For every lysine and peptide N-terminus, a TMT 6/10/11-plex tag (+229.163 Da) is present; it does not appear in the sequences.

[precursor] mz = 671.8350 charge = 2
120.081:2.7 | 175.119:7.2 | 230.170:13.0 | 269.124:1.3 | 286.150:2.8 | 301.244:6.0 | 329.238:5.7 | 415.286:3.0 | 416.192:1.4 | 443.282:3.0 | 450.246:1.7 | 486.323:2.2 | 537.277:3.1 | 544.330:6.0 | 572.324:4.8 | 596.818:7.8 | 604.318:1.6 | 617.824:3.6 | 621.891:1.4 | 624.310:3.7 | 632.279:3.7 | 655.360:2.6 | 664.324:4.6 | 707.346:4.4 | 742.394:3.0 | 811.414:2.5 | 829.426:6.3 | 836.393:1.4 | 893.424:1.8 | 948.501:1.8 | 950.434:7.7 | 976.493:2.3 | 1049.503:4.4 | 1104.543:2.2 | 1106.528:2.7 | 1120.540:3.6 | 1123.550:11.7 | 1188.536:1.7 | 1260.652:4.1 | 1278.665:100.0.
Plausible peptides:
- VNEM[+15.9949]SSFQR: 0.99
Modified residues: oxidation on M4 | Chemical formula: C53[13C]4H92N15[15N]O19S | Theoretical neutral mass: 1341.6550 Da | Mass error: +0.3 ppm | Cleavages seen: 7 of 8 | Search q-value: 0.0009 | From protein: long-chain-fatty-acid--CoA ligase (ACSL3, A0A8C0RK60) | Species: Canis lupus | Measured neutral mass: 1341.655 Da
Interpreted peaks: 120.081 -> imm(F), 175.119 -> y1, 230.170 -> whole tag, 286.150 -> y2-NH3, 301.244 -> a1, 329.238 -> b1, 415.286 -> a2, 443.282 -> b2, 450.246 -> y3, 537.277 -> y4, 544.330 -> a3, 572.324 -> b3, 624.310 -> y5, 655.360 -> b4-CH4SO, 707.346 -> y6-CH4SO, 742.394 -> b5-CH4SO, 829.426 -> b6-CH4SO, 836.393 -> y7-CH4SO, 893.424 -> b6, 950.434 -> y8-CH4SO, 976.493 -> b7-CH4SO

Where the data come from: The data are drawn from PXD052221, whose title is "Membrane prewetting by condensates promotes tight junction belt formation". Species of origin: Canis lupus familiaris. Sample conditions: strain: MDCK-II. The protein sample was treated with trypsin for digestion. Acquisition was done on Orbitrap Fusion Lumos.